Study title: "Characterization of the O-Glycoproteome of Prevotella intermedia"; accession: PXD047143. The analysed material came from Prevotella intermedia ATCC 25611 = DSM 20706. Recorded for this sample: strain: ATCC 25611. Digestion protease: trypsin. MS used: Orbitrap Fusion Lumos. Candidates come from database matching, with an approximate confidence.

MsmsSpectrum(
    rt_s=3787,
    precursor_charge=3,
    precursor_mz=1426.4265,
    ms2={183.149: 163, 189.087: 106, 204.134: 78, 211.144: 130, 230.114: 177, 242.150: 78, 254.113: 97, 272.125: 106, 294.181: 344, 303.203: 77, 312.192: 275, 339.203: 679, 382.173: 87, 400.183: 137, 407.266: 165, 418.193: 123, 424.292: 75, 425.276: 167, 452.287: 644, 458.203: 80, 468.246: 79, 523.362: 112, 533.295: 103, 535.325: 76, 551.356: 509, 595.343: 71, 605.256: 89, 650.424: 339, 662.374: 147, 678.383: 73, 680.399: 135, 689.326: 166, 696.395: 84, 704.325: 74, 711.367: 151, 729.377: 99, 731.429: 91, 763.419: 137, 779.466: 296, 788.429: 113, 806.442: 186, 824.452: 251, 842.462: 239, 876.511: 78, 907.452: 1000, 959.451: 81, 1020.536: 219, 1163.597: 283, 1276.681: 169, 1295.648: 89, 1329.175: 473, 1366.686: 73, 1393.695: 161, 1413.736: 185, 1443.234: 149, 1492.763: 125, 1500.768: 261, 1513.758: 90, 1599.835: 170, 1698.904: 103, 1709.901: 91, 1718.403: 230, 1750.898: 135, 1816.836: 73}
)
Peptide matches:
1. STTQPLTLPLQLVVEPAAGTTMSELVVSHIE(+14.02)LPNYTEVGK: low
Identified fragments: y(2) (204.13), y(3) (303.20), y(5) (533.30), y(8) (907.45), y(9) (1020.54), y(10) (1163.60), y(11) (1276.68), y(12) (1413.74), y(13) (1500.77), y(14) (1599.84), y(15) (1698.90), y(25)^2 (1329.18), y(26)^2 (1393.70), y(27)^2 (1443.23), y(28)^2 (1492.76), y(32)^2 (1718.40), b(2) (189.09), b(4) (418.19), b(7) (729.38), b(8) (842.46), y(32)-NH3^2 (1709.90), b(3)-H2O (272.13), b(4)-H2O (400.18), b(7)-H2O (711.37), b(8)-H2O (824.45), PL-CO internal (183.15), PL internal (211.14), TQ internal (230.11), LQ internal (242.15), PLT-H2O internal (294.18), PLT internal (312.19), QPL internal (339.20), PLTL internal (425.28), LPLQ internal (452.29), E(+14.02)LPN internal (468.25), PLQLV internal (551.36), PNYTE internal (605.26), PLQLVV internal (650.42), PNYTEV internal (704.33)